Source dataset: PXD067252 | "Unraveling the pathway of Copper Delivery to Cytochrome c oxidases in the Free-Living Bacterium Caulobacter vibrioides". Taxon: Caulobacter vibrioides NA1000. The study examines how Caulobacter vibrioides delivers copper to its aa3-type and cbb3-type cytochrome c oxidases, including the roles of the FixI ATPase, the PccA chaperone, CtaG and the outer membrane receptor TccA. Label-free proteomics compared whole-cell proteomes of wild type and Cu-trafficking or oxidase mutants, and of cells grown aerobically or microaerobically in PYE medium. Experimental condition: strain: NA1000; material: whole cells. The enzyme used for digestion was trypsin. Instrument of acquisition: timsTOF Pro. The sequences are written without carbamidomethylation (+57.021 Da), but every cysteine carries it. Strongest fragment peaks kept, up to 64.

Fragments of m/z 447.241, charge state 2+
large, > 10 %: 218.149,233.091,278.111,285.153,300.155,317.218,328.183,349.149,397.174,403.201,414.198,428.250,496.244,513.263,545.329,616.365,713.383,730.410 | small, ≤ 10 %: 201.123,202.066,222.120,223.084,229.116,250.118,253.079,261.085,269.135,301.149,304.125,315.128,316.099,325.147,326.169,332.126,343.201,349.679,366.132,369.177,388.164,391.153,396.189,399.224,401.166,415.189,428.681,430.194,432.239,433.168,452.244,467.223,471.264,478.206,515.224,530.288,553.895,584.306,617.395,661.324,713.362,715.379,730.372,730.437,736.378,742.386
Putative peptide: YNAVEVAK
Confidence: almost certain
Next best: none close
Formula: C40H64N10O13
Explained intensity: 64%
Bond coverage: 5 of 7
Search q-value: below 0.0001
Protein match: Proline iminopeptidase (CCNA_00357, A0A0H3C4C7)
Location: 171-178
Precursor neutral mass: 892.467 Da
Interpreted peaks: 201.123 [y2-17]; 218.149 [y2]; 229.116 [internal VE]; 250.118 [a2]; 261.085 [b2-17]; 278.111 [b2]; 285.153 [internal NAV]; 300.155 [internal AVE]; 317.218 [y3]; 328.183 [internal VEV]; 332.126 [b3-17]; 349.149 [b3]; 399.224 [internal AVEV]; 414.198 [internal NAVE]; 428.250 [y4-18]; 545.329 [y5]; 616.365 [y6]; 713.383 [y7-17]; 730.410 [y7]